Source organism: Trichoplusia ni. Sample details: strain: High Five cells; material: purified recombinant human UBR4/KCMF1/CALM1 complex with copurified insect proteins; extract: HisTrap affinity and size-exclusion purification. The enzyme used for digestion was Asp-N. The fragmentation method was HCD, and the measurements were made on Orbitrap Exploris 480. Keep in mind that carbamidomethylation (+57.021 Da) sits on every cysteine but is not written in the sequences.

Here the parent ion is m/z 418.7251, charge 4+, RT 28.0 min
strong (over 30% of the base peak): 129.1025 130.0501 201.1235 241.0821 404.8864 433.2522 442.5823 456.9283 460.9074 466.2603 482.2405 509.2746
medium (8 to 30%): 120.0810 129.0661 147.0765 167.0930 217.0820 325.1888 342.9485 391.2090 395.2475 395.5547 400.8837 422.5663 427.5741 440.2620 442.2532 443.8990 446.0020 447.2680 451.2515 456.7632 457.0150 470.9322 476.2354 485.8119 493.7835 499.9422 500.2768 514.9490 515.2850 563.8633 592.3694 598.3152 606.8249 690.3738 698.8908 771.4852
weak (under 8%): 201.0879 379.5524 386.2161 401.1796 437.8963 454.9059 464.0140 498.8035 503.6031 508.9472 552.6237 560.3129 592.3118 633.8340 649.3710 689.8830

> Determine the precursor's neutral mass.
Subtract 1.00728 from the m/z and multiply the result by 4: 1670.871 Da.

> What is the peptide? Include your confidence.
DREERRKIEIAEQ
Confidence: 95%

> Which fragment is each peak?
{"147.0765": "y1", "493.7835": "y8++", "401.1796": "b3", "606.8249": "b9++", "404.8864": "b9+++", "442.5823": "b10+++", "698.8908": "b11++", "466.2603": "b11+++", "509.2746": "b12+++", "129.0661": "y1-H2O", "130.0501": "y1-NH3", "598.3152": "b9-NH3++", "689.8830": "b11-H2O++", "690.3738": "b11-NH3++", "442.2532": "internal-ERR"}